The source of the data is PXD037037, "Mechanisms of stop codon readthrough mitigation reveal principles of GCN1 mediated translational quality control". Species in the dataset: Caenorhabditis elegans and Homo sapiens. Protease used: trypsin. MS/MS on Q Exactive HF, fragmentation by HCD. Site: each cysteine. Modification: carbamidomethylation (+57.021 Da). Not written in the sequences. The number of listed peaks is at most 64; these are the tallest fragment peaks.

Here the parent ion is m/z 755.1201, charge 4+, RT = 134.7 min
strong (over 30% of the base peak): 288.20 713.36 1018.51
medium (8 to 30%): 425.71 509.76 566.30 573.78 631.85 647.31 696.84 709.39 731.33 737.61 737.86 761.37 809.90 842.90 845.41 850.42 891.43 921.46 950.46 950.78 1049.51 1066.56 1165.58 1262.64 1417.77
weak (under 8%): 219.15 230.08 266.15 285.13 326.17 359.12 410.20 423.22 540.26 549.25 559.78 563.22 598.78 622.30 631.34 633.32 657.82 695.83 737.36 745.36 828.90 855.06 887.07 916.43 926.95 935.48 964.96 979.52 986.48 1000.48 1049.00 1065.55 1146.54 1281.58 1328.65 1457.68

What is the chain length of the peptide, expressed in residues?
24 residues.

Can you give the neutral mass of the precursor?
Mass (neutral) 3016.451 Da, computed as (m/z − 1.00728) × 4.

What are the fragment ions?
- y2 +LR, 288.20
- y4 +YD, 566.30
- y5 +F, 713.36
- y6 +H, 850.42
- y6²⁺, 425.71
- y7 +A, 921.46
- y8 +P, 1018.51
- y8²⁺, 509.76
- y9 +F, 1165.58
- y10 +Y, 1328.65
- y11 +E, 1457.68
- y22³⁺, 950.46
- y23⁴⁺ +P, 737.36
- b3 +APP, 266.15
- b9, 1049.51
- b11²⁺ +QH, 657.82
- b14²⁺ +FVE, 845.41
- b15²⁺ +Y, 926.95
- b16²⁺ +F, 1000.48
- b17²⁺ +P, 1049.00
- internal HF, 285.13
- internal PVE, 326.17
- internal PPVE, 423.22
- internal HFYD, 563.22
- y23⁴⁺ 13C, 737.61
- y23⁴⁺ 13C2, 737.86

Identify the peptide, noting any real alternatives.
- APPVEHFDRQHFVEYFPAHFYDLR (almost certain)